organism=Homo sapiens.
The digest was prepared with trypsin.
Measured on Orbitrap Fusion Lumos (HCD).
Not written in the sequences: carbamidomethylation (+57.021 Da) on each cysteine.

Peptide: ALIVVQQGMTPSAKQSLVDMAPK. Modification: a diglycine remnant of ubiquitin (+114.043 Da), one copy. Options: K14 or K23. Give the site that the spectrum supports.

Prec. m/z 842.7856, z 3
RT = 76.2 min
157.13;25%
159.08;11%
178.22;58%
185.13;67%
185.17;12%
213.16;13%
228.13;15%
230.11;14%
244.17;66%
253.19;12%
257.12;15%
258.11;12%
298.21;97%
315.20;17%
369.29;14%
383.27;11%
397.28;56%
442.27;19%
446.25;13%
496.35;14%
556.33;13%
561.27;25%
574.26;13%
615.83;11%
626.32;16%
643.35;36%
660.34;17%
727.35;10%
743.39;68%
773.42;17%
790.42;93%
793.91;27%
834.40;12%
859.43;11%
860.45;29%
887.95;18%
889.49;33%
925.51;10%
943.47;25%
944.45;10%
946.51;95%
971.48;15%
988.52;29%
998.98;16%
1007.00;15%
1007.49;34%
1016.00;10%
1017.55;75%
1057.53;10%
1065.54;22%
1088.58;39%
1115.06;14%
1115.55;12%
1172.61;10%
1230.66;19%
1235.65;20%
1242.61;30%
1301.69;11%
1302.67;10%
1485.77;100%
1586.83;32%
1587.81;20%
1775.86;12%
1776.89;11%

Modification site K14, peptide ALIVVQQGMTPSAK(gg)QSLVDMAPK. With the modification on K14 there is a fit to y2 at 244.17, y8 at 860.45 and y9 at 988.52; with it on K23 there is not.

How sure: 99%
Ion assignments: 244.17 [y2], 315.20 [y3], 446.25 [y4], 561.27 [y5], 660.34 [y6], 773.42 [y7], 860.45 [y8], 988.52 [y9], 1230.66 [y10], 615.83 [y10++], 1301.69 [y11], 1485.77 [y13], 743.39 [y13++], 1586.83 [y14], 793.91 [y14++], 859.43 [y15++], 887.95 [y16++], 1016.00 [y18++], 1065.54 [y19++], 1115.06 [y20++], 185.13 [b2], 298.21 [b3], 397.28 [b4], 496.35 [b5], 971.48 [y9-NH3], 943.47 [y17-NH3++], 1007.00 [y18-H2O++], 1007.49 [y18-NH3++], 925.51 [b17-NH3++], 157.13 [a2], 369.29 [a4], 159.08 [int SA], 185.17 [int IV-CO], 213.16 [int IV], 228.13 [int VQ], 257.12 [int QQ]